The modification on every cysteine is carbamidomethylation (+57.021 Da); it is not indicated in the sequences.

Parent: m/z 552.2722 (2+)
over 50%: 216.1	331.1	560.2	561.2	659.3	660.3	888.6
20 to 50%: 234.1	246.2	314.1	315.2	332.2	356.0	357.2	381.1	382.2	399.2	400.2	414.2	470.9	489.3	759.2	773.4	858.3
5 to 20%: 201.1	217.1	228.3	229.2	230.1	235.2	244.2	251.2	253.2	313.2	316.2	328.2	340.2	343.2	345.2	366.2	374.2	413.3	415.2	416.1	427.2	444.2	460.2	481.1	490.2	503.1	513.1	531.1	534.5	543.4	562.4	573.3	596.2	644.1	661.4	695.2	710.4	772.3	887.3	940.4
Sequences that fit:
- YDDHIDVVK | 90%
Formula: C49H74N12O17
Precursor error: +0.3 ppm
Backbone bonds with an ion: 7 of 8
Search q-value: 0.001
Source protein: Uncharacterized protein YfmQ (yfmQ, O06475)
Residues: 112-120
Taxon: Bacillus subtilis
Marked peaks: y_2 (246.2); y_3 (345.2); a_3 (366.2); y_7²⁺ (413.3); y_4 (460.2); y_8²⁺ (470.9); b_4-H2O (513.1); b_4 (531.1); p-H2O²⁺ (543.4); y_5 (573.3); b_5 (644.1); y_6 (710.4); b_6 (759.2); b_7 (858.3); y_8 (940.4)

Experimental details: The material is from Bacillus subtilis subsp. subtilis NCIB 3610 = ATCC 6051 = DSM 10. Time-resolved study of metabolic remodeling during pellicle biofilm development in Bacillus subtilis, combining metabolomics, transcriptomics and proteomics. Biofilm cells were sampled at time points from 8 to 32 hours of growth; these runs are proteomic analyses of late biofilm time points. Sample conditions: strain: NCIB 3610; material: pellicle biofilm cells; time: 32 h. Digested with trypsin. For these spectra the fragmentation method was HCD. The fragment scans are low resolution (about ±0.5 m/z).